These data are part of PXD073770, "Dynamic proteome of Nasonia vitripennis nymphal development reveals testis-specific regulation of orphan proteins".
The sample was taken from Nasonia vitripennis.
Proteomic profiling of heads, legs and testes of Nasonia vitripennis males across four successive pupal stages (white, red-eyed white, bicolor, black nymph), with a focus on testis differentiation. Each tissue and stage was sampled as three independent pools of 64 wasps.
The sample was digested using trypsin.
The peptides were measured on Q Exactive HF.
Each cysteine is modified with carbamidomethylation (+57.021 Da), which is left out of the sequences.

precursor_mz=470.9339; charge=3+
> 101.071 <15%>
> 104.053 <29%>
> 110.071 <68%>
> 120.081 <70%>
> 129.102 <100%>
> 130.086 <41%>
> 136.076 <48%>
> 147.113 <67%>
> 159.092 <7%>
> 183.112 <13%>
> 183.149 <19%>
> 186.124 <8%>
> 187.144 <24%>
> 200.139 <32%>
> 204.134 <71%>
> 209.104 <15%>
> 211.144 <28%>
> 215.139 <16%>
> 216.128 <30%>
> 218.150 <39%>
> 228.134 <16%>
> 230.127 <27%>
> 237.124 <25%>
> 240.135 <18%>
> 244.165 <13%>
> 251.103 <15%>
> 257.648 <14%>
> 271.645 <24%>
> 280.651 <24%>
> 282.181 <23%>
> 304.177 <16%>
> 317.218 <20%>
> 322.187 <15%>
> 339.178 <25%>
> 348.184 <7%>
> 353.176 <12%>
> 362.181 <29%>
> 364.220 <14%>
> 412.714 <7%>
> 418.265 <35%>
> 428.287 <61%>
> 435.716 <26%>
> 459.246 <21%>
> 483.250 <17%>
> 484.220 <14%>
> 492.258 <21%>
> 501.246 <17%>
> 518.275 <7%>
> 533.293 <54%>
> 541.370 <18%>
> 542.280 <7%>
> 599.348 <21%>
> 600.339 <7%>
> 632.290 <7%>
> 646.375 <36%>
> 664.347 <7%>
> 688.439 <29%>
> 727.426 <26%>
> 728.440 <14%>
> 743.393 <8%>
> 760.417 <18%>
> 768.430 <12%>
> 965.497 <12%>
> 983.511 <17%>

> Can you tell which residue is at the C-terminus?
K, lysine.

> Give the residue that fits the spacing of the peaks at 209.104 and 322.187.
A residue mass of 113.084, that of leucine or isoleucine (L/I), matches the observed gap of 113.083.

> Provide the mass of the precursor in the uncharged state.
It comes to 1409.780 Da, via (m/z − 1.00728) × 3.

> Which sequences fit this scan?
HALHTYFLPLAK
Reliability: 99%

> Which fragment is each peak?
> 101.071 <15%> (?)
> 104.053 <29%> (?)
> 110.071 <68%> (imm(H))
> 120.081 <70%> (imm(F))
> 129.102 <100%> (y1-H2O)
> 130.086 <41%> (y1-NH3)
> 136.076 <48%> (imm(Y))
> 147.113 <67%> (y1)
> 159.092 <7%> (?)
> 183.112 <13%> (?)
> 183.149 <19%> (internal LP-CO)
> 186.124 <8%> (?)
> 187.144 <24%> (?)
> 200.139 <32%> (y2-H2O)
> 204.134 <71%> (?)
> 209.104 <15%> (b2)
> 211.144 <28%> (internal LP)
> 215.139 <16%> (?)
> 216.128 <30%> (?)
> 218.150 <39%> (y2)
> 228.134 <16%> (?)
> 230.127 <27%> (b4++)
> 237.124 <25%> (?)
> 240.135 <18%> (?)
> 244.165 <13%> (?)
> 251.103 <15%> (?)
> 257.648 <14%> (?)
> 271.645 <24%> (b5-H2O++)
> 280.651 <24%> (b5++)
> 282.181 <23%> (internal PLA)
> 304.177 <16%> (b3-H2O)
> 317.218 <20%> (?)
> 322.187 <15%> (b3)
> 339.178 <25%> (?)
> 348.184 <7%> (?)
> 353.176 <12%> (b6-H2O++)
> 362.181 <29%> (b6++)
> 364.220 <14%> (?)
> 412.714 <7%> (?)
> 418.265 <35%> (?)
> 428.287 <61%> (y4)
> 435.716 <26%> (b7++)
> 459.246 <21%> (b4)
> 483.250 <17%> (b8-H2O++)
> 484.220 <14%> (?)
> 492.258 <21%> (b8++)
> 501.246 <17%> (?)
> 518.275 <7%> (?)
> 533.293 <54%> (?)
> 541.370 <18%> (y5)
> 542.280 <7%> (b5-H2O)
> 599.348 <21%> (?)
> 600.339 <7%> (?)
> 632.290 <7%> (?)
> 646.375 <36%> (?)
> 664.347 <7%> (?)
> 688.439 <29%> (y6)
> 727.426 <26%> (?)
> 728.440 <14%> (?)
> 743.393 <8%> (?)
> 760.417 <18%> (?)
> 768.430 <12%> (?)
> 965.497 <12%> (b8-H2O)
> 983.511 <17%> (b8)
Probable second peptide in the scan: QKFNMNLDTLGK (3+, m/z 470.25): y2 204.134, y3 317.218, y4 418.265, b4 518.275, y5 533.293, y6 646.375, y7 760.417